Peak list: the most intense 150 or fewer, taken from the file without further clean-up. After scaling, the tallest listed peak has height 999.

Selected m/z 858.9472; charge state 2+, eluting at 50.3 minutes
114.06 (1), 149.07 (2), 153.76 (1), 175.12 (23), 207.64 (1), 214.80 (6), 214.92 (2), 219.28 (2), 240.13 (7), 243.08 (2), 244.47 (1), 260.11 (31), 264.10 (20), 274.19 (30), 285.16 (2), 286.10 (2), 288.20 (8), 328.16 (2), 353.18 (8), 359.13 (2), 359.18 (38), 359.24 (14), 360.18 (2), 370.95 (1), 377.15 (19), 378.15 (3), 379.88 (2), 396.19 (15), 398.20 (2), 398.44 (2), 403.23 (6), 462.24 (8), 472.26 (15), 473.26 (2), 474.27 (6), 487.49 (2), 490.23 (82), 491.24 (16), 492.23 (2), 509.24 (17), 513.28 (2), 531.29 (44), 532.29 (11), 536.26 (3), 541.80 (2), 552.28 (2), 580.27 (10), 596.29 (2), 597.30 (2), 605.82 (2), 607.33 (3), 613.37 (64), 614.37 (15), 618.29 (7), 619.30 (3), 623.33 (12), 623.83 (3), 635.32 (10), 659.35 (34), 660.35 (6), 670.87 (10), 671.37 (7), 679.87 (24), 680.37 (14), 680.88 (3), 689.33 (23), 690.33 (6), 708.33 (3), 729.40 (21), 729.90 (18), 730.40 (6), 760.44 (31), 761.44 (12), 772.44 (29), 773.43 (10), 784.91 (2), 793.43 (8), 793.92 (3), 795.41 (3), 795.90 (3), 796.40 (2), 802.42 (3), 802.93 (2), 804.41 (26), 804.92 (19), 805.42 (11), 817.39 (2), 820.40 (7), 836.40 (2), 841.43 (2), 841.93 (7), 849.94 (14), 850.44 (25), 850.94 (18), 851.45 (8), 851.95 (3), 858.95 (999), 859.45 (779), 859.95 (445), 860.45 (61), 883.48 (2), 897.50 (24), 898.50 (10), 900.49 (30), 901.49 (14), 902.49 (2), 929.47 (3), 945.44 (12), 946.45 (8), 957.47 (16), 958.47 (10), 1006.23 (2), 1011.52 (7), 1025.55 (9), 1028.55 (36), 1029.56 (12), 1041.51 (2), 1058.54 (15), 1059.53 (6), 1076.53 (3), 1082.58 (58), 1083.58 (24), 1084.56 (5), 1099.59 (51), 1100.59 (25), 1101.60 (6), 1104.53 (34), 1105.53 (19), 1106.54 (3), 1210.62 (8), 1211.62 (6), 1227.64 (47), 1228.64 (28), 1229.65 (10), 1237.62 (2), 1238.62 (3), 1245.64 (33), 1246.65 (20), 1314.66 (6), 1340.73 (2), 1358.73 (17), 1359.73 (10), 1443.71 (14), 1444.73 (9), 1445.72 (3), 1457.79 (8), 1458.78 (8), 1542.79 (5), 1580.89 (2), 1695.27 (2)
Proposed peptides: {"MQVLYGQHFPIEVR": "very high, 99%"}
Elemental formula: C79H121N21O20S
Precursor mass error: -1.1 ppm
Bond coverage: 12 of 13
Protein's organism: Homo sapiens
Peak identities:
175.12 → y1
243.08 → b2-NH3
260.11 → b2
274.19 → y2
359.18 → b3
360.18 → b3 M+1
403.23 → y3
462.24 → internal LYGQ
472.26 → b4
473.26 → b4 M+1
513.28 → y8^2+
541.80 → y9^2+
607.33 → a5
613.37 → y5
618.29 → b5-NH3
619.30 → b5-NH3 M+1
623.33 → y10^2+
623.83 → y10^2+ M+1
635.32 → b5
670.87 → y11-H2O^2+
671.37 → y11-H2O^2+ M+1
679.87 → y11^2+
680.37 → y11^2+ M+1
729.40 → y12^2+
729.90 → y12^2+ M+1
730.40 → y12^2+ M+2
760.44 → y6
761.44 → y6 M+1
784.91 → y13-NH3^2+
793.43 → y13^2+
793.92 → y13^2+ M+1
820.40 → b7
849.94 → parent-H2O^2+
850.44 → parent-NH3^2+
850.94 → parent-NH3^2+ M+1
858.95 → parent^2+
859.45 → parent^2+ M+1
859.95 → parent^2+ M+2
860.45 → parent^2+ M+3
897.50 → y7
898.50 → y7 M+1
929.47 → a8
957.47 → b8
958.47 → b8 M+1
1025.55 → y8
1076.53 → a9
1082.58 → y9
1083.58 → y9 M+1
1104.53 → b9
1105.53 → b9 M+1
1106.54 → b9 M+2
1245.64 → y10
1246.65 → y10 M+1
1314.66 → b11
1358.73 → y11
1359.73 → y11 M+1
1443.71 → b12
1457.79 → y12
1458.78 → y12 M+1
1542.79 → b13

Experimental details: The sample originates from Homo sapiens. MS/MS fragmentation: HCD.